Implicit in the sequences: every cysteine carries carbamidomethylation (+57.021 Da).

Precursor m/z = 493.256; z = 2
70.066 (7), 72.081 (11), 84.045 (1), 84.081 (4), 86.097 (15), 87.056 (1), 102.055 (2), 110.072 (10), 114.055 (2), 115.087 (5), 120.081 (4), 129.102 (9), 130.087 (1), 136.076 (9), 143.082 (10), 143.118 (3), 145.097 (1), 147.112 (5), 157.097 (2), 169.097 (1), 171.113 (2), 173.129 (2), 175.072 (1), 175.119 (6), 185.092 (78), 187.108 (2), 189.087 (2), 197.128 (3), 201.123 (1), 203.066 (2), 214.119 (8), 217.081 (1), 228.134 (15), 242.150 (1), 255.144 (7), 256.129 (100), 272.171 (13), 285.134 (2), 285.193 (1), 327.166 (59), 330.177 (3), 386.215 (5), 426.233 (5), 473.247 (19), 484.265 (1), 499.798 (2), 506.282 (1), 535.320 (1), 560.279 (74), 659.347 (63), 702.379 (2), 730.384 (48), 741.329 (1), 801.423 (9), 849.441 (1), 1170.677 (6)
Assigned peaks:
70.066  Imm-P
72.081  Imm-V
87.056  Imm-N
114.055  b1
115.087  internal AA-CO
143.082  internal AA
143.118  internal AV-CO
157.097  a2
169.097  internal VS-H2O
171.113  internal AV
175.072  internal SS
175.119  y1
185.092  b2
187.108  internal VS
214.119  internal AAA
228.134  a3
242.150  internal AAV
255.144  y2-NH3
256.129  b3
272.171  y2
327.166  b4
330.177  y6(2+)
386.215  y3
426.233  b5
473.247  y4
560.279  y5
659.347  y6
730.384  y7
801.423  y8
Suggested sequence: (+42.01)-AAAAVSSNPR (prob. 99%)
Chemical formula: C40H68N14O15
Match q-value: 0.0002
Organism: Arabidopsis thaliana
Observed mass: 984.497 Da
Order not fixed by the main ion series: none

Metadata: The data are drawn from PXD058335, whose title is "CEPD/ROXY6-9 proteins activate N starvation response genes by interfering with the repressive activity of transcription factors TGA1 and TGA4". Species: Arabidopsis thaliana. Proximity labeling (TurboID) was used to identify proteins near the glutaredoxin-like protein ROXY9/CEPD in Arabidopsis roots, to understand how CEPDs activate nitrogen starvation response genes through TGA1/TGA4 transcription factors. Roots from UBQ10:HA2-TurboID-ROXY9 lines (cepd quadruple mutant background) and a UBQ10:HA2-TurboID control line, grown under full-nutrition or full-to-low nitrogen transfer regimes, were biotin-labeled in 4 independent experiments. Recorded for this sample: strain: Col-0; material: root; treatment: biotin 150 µM, 1 h; extract: streptavidin pull-down of biotinylated proteins. The sample was digested using trypsin. The instrument was Q Exactive HF. Multiply charged fragments may be listed at their singly charged m/z, since the data were charge-deconvoluted.